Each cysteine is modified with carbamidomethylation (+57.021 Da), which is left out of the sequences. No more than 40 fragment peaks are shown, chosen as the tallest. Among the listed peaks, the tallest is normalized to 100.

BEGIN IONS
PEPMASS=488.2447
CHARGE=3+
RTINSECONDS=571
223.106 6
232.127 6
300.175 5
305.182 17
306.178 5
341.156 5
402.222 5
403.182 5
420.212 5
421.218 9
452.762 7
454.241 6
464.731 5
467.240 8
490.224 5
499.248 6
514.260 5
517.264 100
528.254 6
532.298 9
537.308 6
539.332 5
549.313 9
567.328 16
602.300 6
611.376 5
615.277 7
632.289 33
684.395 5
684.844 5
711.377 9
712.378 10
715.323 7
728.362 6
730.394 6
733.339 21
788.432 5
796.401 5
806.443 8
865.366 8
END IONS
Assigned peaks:
y3+: 305.182
y4+: 420.212
y5+: 517.264
y6+: 632.289
y7+: 733.339
b5+: 567.328
b6+: 730.394
y4-NH3+: 403.182
y5-H2O+: 499.248
y7-H2O+: 715.323
b5-H2O+: 549.313
b6-H2O+: 712.378
b8-H2O++: 464.731
a5+: 539.332
Candidate: KHTLSYTDPDTGK (almost certain, 99%)
Mods: none
Intensity explained: 60%
Backbone bonds with an ion: 6 of 12
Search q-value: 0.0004
Neutral mass: 1461.712 Da

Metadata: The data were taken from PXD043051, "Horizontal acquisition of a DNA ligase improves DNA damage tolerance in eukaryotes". Species sampled: Adineta vaga. Sample conditions: material: whole animal soluble protein extract. The digest was prepared with trypsin. Recorded on timsTOF Pro.